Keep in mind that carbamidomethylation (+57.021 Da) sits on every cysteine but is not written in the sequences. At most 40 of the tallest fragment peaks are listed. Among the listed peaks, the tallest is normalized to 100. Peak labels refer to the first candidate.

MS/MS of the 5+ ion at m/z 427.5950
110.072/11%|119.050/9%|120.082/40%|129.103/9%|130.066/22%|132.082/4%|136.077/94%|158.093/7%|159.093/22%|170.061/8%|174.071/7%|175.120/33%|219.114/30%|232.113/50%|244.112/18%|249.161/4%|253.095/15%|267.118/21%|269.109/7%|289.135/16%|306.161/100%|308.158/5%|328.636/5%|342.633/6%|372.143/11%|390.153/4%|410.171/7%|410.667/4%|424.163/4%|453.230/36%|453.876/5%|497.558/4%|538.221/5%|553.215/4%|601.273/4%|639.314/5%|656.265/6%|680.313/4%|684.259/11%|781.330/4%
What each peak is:
- 306.16: y2
- 136.08: Imm-Y
- 120.08: Imm-F
- 453.23: y3
- 175.12: y1
- 159.09: Imm-W
- 267.12: a2
- 289.14: y2-17
- 253.10: int(HD)
- 684.26: b5
- 110.07: Imm-H
- 158.09: y1-17
- 269.11: int(MH)
- 656.27: a5
- 342.63: b5^2
- 639.31: y4
- 538.22: b8^2
- 553.22: int(HDHY)
- 390.15: int(HDH)
- 424.16: b6^2
Peptide: YMHDHYLDKYEWFMR
Chance of being right: 0.99
PTMs: none; Elemental formula: C100H132N24O25S2; Calculated mass: 2132.9237 Da; Error: +7.0 ppm; Share of listed intensity explained: 67%

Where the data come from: Sample organism: Homo sapiens. Proteolysis: trypsin. Ions fragmented via HCD.